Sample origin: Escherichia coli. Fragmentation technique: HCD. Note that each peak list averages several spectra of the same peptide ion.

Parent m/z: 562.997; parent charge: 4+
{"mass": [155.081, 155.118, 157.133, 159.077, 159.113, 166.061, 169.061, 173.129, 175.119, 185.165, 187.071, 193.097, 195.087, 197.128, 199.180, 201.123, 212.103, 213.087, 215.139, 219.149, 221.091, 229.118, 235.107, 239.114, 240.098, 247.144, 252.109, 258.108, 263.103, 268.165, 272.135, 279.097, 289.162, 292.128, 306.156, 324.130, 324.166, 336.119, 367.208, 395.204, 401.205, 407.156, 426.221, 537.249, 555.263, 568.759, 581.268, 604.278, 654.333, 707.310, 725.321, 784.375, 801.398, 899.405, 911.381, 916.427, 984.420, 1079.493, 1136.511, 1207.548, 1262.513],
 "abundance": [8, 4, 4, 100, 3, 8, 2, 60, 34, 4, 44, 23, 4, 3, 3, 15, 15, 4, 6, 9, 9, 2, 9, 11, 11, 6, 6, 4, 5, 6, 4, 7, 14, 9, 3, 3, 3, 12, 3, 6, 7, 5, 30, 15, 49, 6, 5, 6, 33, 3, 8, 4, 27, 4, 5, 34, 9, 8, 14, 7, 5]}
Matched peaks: y1+ +R = 175.119, y2+ +N = 289.162, y3+ +H = 426.221, y4+ +E = 555.263, y5+ +V = 654.333, y6+ +F = 801.398, y6++ = 401.205, y7+ +D = 916.427, y8+ +Y = 1079.493, y9+ +G = 1136.511, y9++ = 568.759, y10+ +A = 1207.548, y10++ = 604.278, b2+ +DA = 187.071, b3+ +A = 258.108, b6+ +SVH = 581.268, b10+ = 911.381, y2-NH3+ = 272.135, y4-H2O+ = 537.249, y6-NH3+ = 784.375, y7-NH3+ = 899.405, b2-H2O+ = 169.061, b3-H2O+ = 240.098, a2+ = 159.077, int GY-CO = 193.097, int HG = 195.087, int VE-CO = 201.123, int FV-CO = 219.149, int GY = 221.091, int VE = 229.118, int DF-CO = 235.107, int FV = 247.144, int HN = 252.109, int DF = 263.103, int YD = 279.097, int AGY = 292.128, int SVH-H2O = 306.156, int HGE = 324.130, int SVH = 324.166, int GYD = 336.119, int ASVH = 395.204, int AGYD = 407.156
Proposed peptide: DAASVHGESGMAGYDFVEHNR (0.75); else DAASVHGESGMAGYN[Deamidated]FVEHNR (0.15)